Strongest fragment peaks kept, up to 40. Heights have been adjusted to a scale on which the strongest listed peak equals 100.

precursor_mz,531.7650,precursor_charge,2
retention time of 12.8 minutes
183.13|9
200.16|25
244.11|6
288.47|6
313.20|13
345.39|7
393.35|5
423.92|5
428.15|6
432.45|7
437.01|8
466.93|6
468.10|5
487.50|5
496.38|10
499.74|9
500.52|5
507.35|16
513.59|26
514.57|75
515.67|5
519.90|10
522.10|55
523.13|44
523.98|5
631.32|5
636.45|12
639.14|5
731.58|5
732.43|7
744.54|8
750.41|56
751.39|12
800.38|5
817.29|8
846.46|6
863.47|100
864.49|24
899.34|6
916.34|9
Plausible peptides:
1) AQLNENM(ox)VK (99%)
Monoisotopic mass: 1061.5175 Da | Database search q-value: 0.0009 | Observed mass: 1061.515 Da
Fragment annotation:
| m/z | ion |
|---|---|
| 863.47 | y7 |
| 750.41 | y6 |
| 200.16 | b2 |
| 864.49 | y7 13C |
| 507.35 | y4 |
| 313.20 | b3 |
| 751.39 | y6 13C |
| 636.45 | y5 |
| 496.38 | y8^2+ |
| 916.34 | b8 |
| 183.13 | b2-NH3 |
| 817.29 | b7 |
| 732.43 | y6-H2O |
| 432.45 | y7^2+ |
| 899.34 | b8-NH3 |
| 846.46 | y7-NH3 |
| 800.38 | b7-NH3 |
| 393.35 | y3 |

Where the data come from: Source species: Magallana gigas. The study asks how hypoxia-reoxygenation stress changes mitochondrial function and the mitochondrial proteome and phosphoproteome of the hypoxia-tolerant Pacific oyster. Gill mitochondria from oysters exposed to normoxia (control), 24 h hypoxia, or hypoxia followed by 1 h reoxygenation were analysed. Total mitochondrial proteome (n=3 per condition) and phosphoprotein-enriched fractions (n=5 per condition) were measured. Sample details: material: gill mitochondria. Proteins were proteolysed with trypsin. The peptide ions were fragmented by CID. Fragments were measured at unit resolution, so match them within 0.5 m/z.